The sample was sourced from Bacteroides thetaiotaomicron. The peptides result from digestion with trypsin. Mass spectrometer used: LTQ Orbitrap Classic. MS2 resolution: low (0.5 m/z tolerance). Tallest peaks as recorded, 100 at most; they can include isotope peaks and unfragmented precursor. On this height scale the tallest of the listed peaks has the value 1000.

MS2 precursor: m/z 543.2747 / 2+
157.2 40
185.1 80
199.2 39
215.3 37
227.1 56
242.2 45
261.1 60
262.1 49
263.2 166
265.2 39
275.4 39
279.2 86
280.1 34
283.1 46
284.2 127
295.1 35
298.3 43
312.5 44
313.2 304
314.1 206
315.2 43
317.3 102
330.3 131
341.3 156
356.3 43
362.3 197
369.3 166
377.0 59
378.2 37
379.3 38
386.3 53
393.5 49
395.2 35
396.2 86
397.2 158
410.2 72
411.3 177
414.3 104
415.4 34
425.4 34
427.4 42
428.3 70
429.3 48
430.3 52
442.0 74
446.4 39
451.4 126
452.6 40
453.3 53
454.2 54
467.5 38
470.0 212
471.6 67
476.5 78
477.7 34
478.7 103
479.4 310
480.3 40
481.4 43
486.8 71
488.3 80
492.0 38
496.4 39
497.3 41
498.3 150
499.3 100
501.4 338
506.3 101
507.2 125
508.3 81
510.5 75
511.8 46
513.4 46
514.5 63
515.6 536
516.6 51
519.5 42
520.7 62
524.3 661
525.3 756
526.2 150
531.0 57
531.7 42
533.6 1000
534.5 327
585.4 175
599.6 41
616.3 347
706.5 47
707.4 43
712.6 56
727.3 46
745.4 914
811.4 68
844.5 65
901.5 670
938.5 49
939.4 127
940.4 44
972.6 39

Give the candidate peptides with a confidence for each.
1. LAGVEDPEQK, probability 99%

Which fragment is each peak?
[(501.4, "y4"), (616.3, "y5"), (745.4, "y6"), (844.5, "y7"), (901.5, "y8"), (451.4, "y8(2+)"), (972.6, "y9"), (185.1, "b2"), (242.2, "b3"), (341.3, "b4"), (585.4, "b6"), (811.4, "b8"), (939.4, "b9"), (157.2, "a2"), (313.2, "a4"), (940.4, "b9 isotope")]

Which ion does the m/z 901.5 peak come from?
m/z 901.5, ion y8, the last 8 residues (GVEDPEQK), charge 1+.

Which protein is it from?
Putative GMP synthase [glutamine-hydrolyzing] 2 (guaA2, Q8A525), residues 211 to 220.